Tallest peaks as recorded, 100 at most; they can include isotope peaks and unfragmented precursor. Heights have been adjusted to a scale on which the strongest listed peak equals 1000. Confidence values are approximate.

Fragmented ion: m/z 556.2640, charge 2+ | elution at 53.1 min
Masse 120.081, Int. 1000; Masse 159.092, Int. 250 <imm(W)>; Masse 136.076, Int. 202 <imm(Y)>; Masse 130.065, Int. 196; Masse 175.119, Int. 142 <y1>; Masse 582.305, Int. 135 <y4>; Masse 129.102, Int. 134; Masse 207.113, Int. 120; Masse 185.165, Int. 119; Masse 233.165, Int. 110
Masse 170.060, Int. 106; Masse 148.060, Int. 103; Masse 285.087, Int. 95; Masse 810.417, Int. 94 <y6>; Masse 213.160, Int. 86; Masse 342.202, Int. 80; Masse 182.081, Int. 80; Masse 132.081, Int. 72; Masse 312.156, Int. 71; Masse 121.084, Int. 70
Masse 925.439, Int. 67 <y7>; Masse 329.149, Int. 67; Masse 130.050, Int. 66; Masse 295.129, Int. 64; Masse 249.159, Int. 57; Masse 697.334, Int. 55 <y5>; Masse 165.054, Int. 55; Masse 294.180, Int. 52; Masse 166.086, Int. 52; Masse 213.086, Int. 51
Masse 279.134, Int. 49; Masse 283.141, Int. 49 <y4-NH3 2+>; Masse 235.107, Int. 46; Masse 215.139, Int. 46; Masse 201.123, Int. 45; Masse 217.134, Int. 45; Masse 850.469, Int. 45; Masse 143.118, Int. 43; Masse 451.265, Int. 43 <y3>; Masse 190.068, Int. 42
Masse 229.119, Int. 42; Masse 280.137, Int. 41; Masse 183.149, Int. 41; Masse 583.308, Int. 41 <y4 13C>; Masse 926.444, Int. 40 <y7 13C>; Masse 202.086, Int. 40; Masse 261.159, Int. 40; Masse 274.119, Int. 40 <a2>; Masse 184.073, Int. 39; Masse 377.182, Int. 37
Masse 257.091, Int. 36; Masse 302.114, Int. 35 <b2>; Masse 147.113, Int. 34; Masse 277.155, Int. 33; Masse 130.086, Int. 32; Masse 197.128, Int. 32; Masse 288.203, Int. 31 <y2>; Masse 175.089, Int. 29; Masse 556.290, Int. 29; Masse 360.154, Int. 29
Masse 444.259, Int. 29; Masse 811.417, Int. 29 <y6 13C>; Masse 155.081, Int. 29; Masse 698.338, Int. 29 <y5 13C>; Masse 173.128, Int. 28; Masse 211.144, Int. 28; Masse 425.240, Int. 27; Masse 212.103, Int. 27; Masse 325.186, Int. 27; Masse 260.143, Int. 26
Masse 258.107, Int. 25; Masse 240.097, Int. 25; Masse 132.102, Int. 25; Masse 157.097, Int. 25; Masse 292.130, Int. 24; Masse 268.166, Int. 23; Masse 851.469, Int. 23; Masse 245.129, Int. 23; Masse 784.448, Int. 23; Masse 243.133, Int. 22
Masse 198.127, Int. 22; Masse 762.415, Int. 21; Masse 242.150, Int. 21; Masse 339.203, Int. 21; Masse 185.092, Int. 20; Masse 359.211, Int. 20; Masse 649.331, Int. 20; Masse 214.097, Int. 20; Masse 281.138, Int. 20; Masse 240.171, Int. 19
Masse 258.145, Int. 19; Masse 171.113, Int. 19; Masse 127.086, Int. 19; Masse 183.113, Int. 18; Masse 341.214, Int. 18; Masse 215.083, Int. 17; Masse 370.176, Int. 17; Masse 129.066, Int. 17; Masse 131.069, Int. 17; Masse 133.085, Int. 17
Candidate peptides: {"WDLDMYIR": 0.98}
Precursor error: -3.0 ppm
Backbone bonds with an ion: 7 of 7
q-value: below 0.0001
Measured neutral mass: 1110.513 Da
Termini: one end was not made by the enzyme

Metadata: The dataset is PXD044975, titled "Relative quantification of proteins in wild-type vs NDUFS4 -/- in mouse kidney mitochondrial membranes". The sample was obtained from Mus musculus. Recorded for this sample: material: kidney mitochondrial membranes; genotype: wild type; health: healthy; time: age 4-5 weeks. The protein sample was treated with trypsin for digestion. Setup: Q Exactive HF, HCD.